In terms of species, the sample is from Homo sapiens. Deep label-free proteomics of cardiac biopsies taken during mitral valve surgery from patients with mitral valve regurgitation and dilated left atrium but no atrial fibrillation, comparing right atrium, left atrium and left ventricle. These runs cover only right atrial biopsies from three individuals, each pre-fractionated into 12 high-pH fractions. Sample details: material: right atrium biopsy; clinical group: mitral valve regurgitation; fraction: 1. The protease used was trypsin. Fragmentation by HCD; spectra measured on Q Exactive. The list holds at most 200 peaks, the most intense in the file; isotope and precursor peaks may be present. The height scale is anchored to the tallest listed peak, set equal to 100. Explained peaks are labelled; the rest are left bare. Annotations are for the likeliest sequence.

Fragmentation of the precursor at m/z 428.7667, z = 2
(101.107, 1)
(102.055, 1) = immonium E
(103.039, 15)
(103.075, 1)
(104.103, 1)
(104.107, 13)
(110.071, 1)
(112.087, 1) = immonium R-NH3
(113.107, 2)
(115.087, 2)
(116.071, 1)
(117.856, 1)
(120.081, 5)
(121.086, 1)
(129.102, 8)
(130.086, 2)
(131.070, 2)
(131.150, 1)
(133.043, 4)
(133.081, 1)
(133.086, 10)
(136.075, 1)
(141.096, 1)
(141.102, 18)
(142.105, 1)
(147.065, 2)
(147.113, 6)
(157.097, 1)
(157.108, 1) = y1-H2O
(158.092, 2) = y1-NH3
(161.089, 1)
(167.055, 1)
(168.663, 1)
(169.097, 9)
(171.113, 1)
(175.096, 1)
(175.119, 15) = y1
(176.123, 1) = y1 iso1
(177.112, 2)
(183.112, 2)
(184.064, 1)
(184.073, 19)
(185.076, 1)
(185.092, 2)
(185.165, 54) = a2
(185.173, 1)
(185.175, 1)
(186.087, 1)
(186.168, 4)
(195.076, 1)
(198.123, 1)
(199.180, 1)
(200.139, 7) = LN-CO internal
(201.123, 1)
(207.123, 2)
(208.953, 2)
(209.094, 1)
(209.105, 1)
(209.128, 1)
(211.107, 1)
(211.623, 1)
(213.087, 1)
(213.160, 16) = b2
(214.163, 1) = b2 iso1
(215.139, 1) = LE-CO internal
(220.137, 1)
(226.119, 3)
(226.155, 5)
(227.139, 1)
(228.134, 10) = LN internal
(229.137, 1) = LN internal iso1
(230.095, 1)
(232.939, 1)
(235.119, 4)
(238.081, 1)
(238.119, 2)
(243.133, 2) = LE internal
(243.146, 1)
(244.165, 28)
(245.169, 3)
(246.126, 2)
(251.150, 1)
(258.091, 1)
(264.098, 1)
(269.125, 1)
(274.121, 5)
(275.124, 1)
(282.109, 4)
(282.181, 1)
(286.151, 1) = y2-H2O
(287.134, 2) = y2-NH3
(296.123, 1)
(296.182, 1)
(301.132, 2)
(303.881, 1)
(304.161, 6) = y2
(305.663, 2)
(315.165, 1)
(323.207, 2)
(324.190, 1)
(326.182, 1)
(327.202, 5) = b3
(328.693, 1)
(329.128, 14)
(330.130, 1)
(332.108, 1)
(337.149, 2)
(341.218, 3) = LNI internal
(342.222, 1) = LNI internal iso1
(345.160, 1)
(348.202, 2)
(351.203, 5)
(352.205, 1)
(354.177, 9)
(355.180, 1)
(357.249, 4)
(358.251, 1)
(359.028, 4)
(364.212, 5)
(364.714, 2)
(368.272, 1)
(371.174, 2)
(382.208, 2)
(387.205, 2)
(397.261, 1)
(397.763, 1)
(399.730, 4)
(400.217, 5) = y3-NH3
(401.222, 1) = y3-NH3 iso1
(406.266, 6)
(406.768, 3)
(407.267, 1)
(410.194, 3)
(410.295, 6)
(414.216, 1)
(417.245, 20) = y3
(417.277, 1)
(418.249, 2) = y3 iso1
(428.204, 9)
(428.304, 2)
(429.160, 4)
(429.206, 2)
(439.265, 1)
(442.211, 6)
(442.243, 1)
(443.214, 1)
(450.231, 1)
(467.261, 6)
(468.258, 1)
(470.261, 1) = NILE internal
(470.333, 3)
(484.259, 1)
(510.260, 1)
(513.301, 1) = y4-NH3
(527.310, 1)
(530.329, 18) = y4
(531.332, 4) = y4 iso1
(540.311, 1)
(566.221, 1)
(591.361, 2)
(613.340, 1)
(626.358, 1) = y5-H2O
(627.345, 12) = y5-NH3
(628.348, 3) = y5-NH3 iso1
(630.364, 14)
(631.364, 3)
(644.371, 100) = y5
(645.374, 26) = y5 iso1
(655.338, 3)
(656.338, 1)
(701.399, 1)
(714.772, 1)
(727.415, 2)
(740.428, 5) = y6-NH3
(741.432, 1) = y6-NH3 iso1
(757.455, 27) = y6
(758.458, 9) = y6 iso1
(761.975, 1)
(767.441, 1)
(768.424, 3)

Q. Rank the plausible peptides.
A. VLNILER
Confidence in the match: very strong

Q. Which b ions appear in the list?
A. b2 and b3.